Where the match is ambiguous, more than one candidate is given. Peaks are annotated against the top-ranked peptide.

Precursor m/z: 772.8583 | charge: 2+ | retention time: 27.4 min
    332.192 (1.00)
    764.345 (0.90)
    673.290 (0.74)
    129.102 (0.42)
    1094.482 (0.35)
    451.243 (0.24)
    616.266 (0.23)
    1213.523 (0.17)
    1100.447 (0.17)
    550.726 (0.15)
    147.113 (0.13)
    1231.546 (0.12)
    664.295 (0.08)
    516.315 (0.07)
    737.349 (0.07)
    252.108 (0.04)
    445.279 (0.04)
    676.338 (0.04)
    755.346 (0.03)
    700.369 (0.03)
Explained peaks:
| m/z | ion |
|---|---|
| 147.11 | y1 +K |
| 332.19 | y3 +GQ |
| 445.28 | y4 +I |
| 516.32 | y5 +A |
| 676.34 | y6 +C(+57.02) |
| 1094.48 | y10 |
| 1231.55 | y11 +H |
| 616.27 | y11 2+ |
| 673.29 | y12 2+ +N |
| 737.35 | y13 2+ +K |
| 451.24 | b4 |
| 1100.45 | b10 |
| 550.73 | b10 2+ |
| 1213.52 | b11 +I |
| 129.10 | y1-H2O |
| 664.30 | y12-H2O 2+ |
| 764.35 | prec-NH3 2+ |
| 252.11 | internal NH |
Proposed peptides:
- AKNHSDSEC(+57.02)AIGQK	99%
Chemical formula: C61H101N21O24S
Calculated monoisotopic mass: 1543.7049 Da
Precursor mass error: -1.8 ppm
Bonds covered: 9 of 13
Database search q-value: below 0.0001
Organism: Pseudomonas putida
Neutral mass: 1543.702 Da

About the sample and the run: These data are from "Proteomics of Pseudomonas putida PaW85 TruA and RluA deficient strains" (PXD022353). The sample comes from Pseudomonas putida KT2440. Sample conditions: strain: PaW85 (KT2440 isogenic); material: whole cells; genotype: wild type; medium: M9 glucose + casamino acids; time: mid-log phase. Protein digestion was performed with trypsin. Which instrument? LTQ Orbitrap XL.